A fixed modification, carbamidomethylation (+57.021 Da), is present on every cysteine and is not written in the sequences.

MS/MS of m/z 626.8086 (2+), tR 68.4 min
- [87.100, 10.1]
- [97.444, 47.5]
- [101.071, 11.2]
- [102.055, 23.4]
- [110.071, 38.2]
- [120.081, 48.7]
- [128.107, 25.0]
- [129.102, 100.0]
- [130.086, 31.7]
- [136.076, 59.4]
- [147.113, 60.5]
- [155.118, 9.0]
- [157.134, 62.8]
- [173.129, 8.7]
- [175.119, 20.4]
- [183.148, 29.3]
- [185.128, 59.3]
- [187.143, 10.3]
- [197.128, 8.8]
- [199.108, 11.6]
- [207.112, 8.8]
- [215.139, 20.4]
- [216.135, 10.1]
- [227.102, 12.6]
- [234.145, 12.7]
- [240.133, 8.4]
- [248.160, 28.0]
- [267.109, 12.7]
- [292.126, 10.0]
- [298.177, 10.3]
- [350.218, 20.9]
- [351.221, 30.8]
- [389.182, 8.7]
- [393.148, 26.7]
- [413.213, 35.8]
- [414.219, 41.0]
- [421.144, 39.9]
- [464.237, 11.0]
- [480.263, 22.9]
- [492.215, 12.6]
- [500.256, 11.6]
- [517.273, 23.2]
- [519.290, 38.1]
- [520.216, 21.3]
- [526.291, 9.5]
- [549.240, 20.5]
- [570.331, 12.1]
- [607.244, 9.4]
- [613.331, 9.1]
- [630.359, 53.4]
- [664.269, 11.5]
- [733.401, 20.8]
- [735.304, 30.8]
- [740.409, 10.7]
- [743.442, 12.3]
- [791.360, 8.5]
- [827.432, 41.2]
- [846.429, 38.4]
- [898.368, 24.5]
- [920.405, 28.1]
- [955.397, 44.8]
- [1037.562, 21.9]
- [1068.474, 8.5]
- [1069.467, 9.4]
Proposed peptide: ALLGYADNQCK
Conf.: 90%
Lower-ranked matches: n/a
Modifications: only the fixed ones | Share of listed intensity explained: 34% | Stretches of unproven order: A1-L2, N8-C10
Peak labels:
y1-H2O: 129.102
a2: 157.134
y1: 147.113
immonium Y: 136.076
b2: 185.128
y8: 955.397
y1-NH3: 130.086
y6: 735.304
y7: 898.368
y4: 549.240
y5: 664.269
immonium Q: 101.071
internal GYA: 292.126
y9: 1068.474

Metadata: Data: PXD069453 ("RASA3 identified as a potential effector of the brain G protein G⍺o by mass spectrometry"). The analysed material came from Mus musculus. Sample conditions: material: whole brain lysate immunoprecipitate; treatment: anti-Gαo IP, GTPγS; dose: 100 µM nucleotide; extract: gel plug in-gel tryptic digest. Peptides were produced with trypsin as the protease. Fragmentation was carried out by HCD, with Q Exactive Plus as the instrument.